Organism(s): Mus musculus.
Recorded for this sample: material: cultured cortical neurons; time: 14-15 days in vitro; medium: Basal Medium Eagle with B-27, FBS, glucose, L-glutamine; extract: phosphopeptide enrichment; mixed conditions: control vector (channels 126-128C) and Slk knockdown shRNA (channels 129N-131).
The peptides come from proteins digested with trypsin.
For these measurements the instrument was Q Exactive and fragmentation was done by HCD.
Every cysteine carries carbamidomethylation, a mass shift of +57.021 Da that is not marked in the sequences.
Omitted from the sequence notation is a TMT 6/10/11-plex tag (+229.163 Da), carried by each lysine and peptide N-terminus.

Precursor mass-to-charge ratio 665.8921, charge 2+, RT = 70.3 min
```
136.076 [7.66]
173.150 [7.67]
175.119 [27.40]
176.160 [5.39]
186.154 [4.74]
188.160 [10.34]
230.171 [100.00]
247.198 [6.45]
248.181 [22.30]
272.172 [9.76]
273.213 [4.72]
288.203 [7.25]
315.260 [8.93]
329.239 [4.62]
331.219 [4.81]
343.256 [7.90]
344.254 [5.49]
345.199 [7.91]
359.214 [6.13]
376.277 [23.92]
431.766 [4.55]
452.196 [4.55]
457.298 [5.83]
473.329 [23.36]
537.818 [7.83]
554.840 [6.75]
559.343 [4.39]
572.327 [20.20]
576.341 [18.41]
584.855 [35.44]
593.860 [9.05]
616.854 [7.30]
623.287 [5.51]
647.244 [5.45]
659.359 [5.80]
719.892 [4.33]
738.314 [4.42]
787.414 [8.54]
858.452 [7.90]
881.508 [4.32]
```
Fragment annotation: y1+ +K (376.277) | y2+ +P (473.329) | b1+ +L (343.256) | b2+ +N (457.298) | b3+ +D (572.327) | b4+ +S (659.359) | b5+ +Q (787.414) | b6+ +A (858.452) | a1+ (315.260) | intact tag (230.171)
Ranked matches:
1) LNDSQAPK, 99%
Mods: only the fixed ones | Calculated monoisotopic mass: 1329.7658 Da | Precursor mass error: +2.9 ppm | Intensity explained: 44% | Cleavages seen: 7 of 7 | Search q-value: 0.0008 | Protein match: Immunoglobulin G-binding protein A (spa, P38507) | Protein positions: 85-92 | Order taken from the database: none